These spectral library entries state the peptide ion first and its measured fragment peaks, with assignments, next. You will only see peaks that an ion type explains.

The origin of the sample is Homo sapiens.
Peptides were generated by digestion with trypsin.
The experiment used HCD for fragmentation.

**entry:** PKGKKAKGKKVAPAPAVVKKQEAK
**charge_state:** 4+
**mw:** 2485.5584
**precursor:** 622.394
 mass/charge    Rel. Int.   assignment
     129.102         1000      y_1-H2O
     130.086           48      y_1-NH3
     141.102           42 AP-CO internal
     147.112           98          y_1
     169.096           59  AP internal
     218.149          227          y_2
     226.154          189          b_2
     268.164           44 VAP internal
     369.747           28        b_7++
     385.254           28 KKQ internal
     462.308           54        b_9++
     465.290           26        y_8++
     475.250           40          y_4
     496.323           95      b_15+++
     517.840           33   b_10-NH3++
     520.000          136      b_16+++
     526.357          131       b_10++
     549.334          263       y_10++
     553.025           48      b_17+++
     553.355           57  b_17+++ 13C
     575.891           85       b_11++
     583.694           34      y_17+++
     598.128          110     y_23++++
     603.341          151          y_5
     611.410          165       b_12++
     617.886           37 precursor-H2O++++
     618.141          107 precursor-NH3++++
     618.392          102 precursor-NH3++++ 13C
     633.376          160       y_12++
     668.898          100       y_13++
     695.454          229       b_14++
     718.429          101       y_14++
     731.438          153          y_6
     754.473          155      y_22+++
     754.806          271  y_22+++ 13C
     757.137           58      b_22+++
     779.499          112       b_16++
     780.826           42      b_23+++
     782.477           30       y_15++
     829.032           50       b_17++
     829.531           98   b_17++ 13C
     830.505          138          y_7
     929.573           35          y_8
    1097.657           39         y_10
P(correct): 99%

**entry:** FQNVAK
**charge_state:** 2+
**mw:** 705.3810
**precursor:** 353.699
 mass/charge    Rel. Int.   assignment
     120.082         1000       imm(F)
     129.103          162      y_1-H2O
     130.087           84      y_1-NH3
     147.114          118          y_1
     186.125           49 NV-CO internal
     200.141           33      y_2-H2O
     214.120           59  NV internal
     218.151          179          y_2
     243.111           33  QN internal
     259.110           61      b_2-NH3
     276.136          125          b_2
     285.157           41 NVA internal
     317.221           49          y_3
     342.179           36 QNV internal
     345.187           53 precursor-NH3++
     373.154           10      b_3-NH3
     390.181           49          b_3
     413.216           18 QNVA internal
     414.240           46      y_4-NH3
     431.264          322          y_4
     489.247           19          b_4
     542.298          333      y_5-NH3
     559.324          265          y_5
P(correct): 99%

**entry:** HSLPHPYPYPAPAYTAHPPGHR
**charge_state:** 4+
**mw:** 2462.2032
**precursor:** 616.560
 mass/charge    Rel. Int.   assignment
     110.072          774       imm(H)
     136.076          445       imm(Y)
     141.102          109 PA-CO internal
     169.097          154  PA internal
     175.119          259          y_1
     207.124           65 PH-CO internal
     225.098          154          b_2
     233.128          761 PY-CO internal
     235.119          135  PH internal
     261.123          359  PY internal
     282.156          122        y_5++
     286.651          352        b_5++
     332.160           85 YPA internal
     335.177          121        b_6++
     338.182          151          b_3
     416.709          164        b_7++
     429.213           68 PYPA internal
     466.252          134          y_4
     504.245           59 PAYTA internal
     544.299          107          a_5
     546.767           96        b_9++
     554.283          115      b_5-H2O
     563.305         1000          y_5
     572.294          562          b_5
     602.305          570       y_11++
     630.814          137       b_11++
     637.823          107       y_12++
     641.304           94 PAYTAH internal
     686.350          624       y_13++
     700.364          212          y_6
     714.858           61       b_13++
     715.358           62   b_13++ 13C
     767.880          129       y_14++
     771.402          131          y_7
     804.416           87          a_7
     816.408          202       y_15++
     832.411          130          b_7
     872.448          151          y_8
    1035.514           81          y_9
    1092.525           69          b_9
    1106.546           60         y_10
    1203.602          302         y_11
    1371.692          132         y_13
P(correct): 99%

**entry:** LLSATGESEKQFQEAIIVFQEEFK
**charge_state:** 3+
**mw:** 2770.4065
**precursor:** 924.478
 mass/charge    Rel. Int.   assignment
     199.181          899          a_2
     201.124           73  LS internal
     227.176          466          b_2
     242.114           78 SAT-H2O internal
     258.108          168  QE internal
     260.124           83 SAT internal
     276.134          266  QF internal
     294.182          253          y_2
     296.198          170      b_3-H2O
     314.207          181          b_3
     329.146          117 QEA internal
     367.235          104      b_4-H2O
     387.151          124 QEE internal
     405.215          109      y_3-H2O
     423.222          140          y_3
     468.282           77      b_5-H2O
     534.224          123 FQEE internal
     552.268          235          y_4
     662.316          194      y_5-H2O
     663.302          151      y_5-NH3
     672.352          106          b_7
     680.325          255          y_5
     732.372          136   y_12-NH3++
     774.887          112       b_14++
     810.401          132       b_15++
     810.906          149   b_15++ 13C
     827.396          926          y_6
     926.465         1000          y_7
    1039.549          995          y_8
    1143.559           96       y_19++
    1144.579          164         b_11
    1152.635          344          y_9
    1194.084           79       y_20++
    1223.667          264         y_10
    1273.626          244     b_12-H2O
    1291.638          112         b_12
    1352.713          258         y_11
    1480.776           97         y_12
    1627.817          126         y_13
    1755.908           77         y_14
P(correct): 99%

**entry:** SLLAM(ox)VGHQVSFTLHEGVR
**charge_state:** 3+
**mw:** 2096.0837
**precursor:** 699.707
 mass/charge    Rel. Int.   assignment
     101.072           76       imm(Q)
     110.072          340       imm(H)
     120.081          337       imm(F)
     157.134           60 LA-CO internal
     173.129         1000          a_2
     175.119          144          y_1
     185.128           82  LA internal
     195.088           65  GH internal
     199.181           61 LL-CO internal
     201.124          581          b_2
     219.080           48 AM(ox) internal
     227.176           35  LL internal
     228.135           41  QV internal
     299.159          118        y_5++
     314.208          162          b_3
     323.147           59 GHQ internal
     331.209          126          y_3
     355.701           38        y_6++
     385.245           46          b_4
     406.225           36        y_7++
     422.215           50 VGHQ internal
     460.252          137          y_4
     595.303           50      y_16+++
     597.311          268          y_5
     632.998           52      y_17+++
     705.370           90       y_12++
     710.395          148          y_6
     733.880          124       y_13++
     783.415           83       y_14++
     811.444          138          y_7
     824.933           93 y_15-CH4SO++
     856.932           85       y_15++
     860.451          166 y_16-CH4SO++
     892.451          181       y_16++
     916.993          122 y_17-CH4SO++
     948.992          134       y_17++
     958.512           99          y_8
    1045.545          288          y_9
    1144.614          165         y_10
    1272.672          141         y_11
    1466.750           36         y_13
P(correct): 99%